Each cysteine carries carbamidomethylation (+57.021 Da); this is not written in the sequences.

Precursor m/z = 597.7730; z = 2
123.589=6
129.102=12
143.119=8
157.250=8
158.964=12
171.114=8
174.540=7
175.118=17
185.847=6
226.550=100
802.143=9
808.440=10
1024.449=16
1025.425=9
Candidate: VADSFDQEQR (confidence 60%); else anything else (confidence 40%)
Precursor neutral mass: 1193.531 Da
Fragment assignments: 175.118 (y1 +R) | 1024.449 (y8) | 171.114 (b2 +VA) | 143.119 (a2)

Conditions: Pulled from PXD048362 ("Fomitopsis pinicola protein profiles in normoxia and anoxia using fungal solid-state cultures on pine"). Sample organism: Fomitopsis pinicola. Proteins were subjected to digestion with trypsin. The experiment used Orbitrap Exploris 480 as its mass spectrometer.